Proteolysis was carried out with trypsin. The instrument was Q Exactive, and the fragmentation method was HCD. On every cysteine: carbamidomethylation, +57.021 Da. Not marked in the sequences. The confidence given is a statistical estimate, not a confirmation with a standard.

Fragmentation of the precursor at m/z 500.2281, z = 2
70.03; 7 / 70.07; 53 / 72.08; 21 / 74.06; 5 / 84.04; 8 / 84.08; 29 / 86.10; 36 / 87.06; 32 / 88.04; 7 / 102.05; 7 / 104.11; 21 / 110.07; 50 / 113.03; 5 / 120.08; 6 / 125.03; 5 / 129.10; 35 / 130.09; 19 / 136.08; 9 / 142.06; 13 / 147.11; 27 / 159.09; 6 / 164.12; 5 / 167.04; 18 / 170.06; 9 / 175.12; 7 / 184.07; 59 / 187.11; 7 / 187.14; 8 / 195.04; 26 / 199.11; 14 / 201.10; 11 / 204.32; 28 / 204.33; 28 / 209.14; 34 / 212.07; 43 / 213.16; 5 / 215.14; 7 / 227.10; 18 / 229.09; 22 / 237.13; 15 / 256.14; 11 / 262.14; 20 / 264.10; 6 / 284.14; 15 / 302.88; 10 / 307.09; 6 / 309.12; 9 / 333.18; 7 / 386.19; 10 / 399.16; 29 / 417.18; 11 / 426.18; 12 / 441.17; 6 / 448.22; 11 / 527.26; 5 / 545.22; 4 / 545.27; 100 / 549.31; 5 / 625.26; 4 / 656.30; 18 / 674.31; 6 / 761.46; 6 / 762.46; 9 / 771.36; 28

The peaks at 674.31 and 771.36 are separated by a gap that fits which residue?
Peak-to-peak difference 97.05; matches proline (P), residue mass 97.05.

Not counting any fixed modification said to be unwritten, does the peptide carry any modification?
Yes. Present: deamidation on N7.

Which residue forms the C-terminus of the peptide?
Lysine, i.e. K.

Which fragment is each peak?
- 147.11: y1
- 262.14: y2
- 448.22: y3
- 545.27: y4
- 674.31: y5
- 771.36: y6
- 386.19: y6(2+)
- 229.09: b2
- 129.10: y1-H2O
- 130.09: y1-NH3
- 527.26: y4-H2O
- 656.30: y5-H2O
- 212.07: b2-NH3
- 309.12: b3-NH3
- 87.06: a1
- 201.10: a2
- 399.16: internal PWN(deam)
- 625.26: internal PEPWN(deam)
- 70.07: Imm-P
- 84.04: Imm-E-H2O
- 84.08: Imm-K-NH3
- 102.05: Imm-E
- 159.09: Imm-W

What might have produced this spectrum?
NNPEPWN(deam)K
Estimated probability: 99%